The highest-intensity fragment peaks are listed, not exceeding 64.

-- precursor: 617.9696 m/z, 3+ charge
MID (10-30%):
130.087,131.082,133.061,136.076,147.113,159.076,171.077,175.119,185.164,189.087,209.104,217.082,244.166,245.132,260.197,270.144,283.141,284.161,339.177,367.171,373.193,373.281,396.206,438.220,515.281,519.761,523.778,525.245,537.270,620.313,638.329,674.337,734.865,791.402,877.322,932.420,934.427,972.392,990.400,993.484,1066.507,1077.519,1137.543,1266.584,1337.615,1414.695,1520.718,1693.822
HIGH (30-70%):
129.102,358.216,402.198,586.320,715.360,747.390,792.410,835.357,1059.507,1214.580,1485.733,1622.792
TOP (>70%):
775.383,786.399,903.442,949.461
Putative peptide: SAAHASLHQYAEALSD(-h2o)AK
Confidence: 75%
Other possibilities: SAAHASLHQYAEALS(-h2o)DAK (10%)
Observed mass: 1850.887 Da
Fragment matches, taking the likeliest candidate:
903.442: b9
786.399: y8
949.461: y9
775.383: b8
1485.733: y14
586.320: y6
1622.792: y15
129.102: y1-H2O
1214.580: y11
715.360: y7
1059.507: y10-H2O
402.198: y4
747.390: a8
159.076: b2
1693.822: y16
1077.519: y10
1066.507: b10
515.281: y5
131.082: a2
620.313: b7-H2O
147.113: y1
1137.543: b11
1266.584: b12
1337.615: b13
367.171: b4
638.329: b7
1414.695: y13
209.104: int AH
136.076: imm(Y)
1520.718: b15-NH3
339.177: a4
525.245: b6
130.087: y1-NH3

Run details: Species: Arabidopsis thaliana. The sample: strain: Col-0; material: root; treatment: biotin 150 µM, 1 h; extract: streptavidin pull-down of biotinylated proteins. The enzyme used for digestion was trypsin. The instrument was Q Exactive HF. Where isotope peaks gave a fragment's charge, it was converted to its singly charged m/z.